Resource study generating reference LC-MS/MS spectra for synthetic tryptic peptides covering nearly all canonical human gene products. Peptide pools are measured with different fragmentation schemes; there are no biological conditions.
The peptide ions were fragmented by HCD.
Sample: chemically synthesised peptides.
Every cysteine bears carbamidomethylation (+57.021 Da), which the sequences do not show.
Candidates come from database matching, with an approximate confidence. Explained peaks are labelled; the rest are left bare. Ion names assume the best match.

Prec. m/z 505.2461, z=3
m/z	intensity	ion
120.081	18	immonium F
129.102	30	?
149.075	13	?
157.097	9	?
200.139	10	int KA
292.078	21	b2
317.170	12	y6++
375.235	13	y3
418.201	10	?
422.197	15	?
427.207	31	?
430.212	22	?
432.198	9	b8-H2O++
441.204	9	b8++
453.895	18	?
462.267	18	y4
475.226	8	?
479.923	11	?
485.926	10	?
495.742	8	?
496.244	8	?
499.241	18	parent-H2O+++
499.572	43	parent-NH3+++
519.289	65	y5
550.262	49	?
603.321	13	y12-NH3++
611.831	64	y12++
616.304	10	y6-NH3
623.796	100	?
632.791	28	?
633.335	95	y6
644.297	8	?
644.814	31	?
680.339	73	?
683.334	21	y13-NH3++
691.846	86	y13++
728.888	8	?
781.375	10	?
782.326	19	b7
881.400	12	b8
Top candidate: MCGKAFSVNGSLSR
Confidence: almost certain
Modified residues: only the fixed ones; Theoretical neutral mass: 1512.7177 Da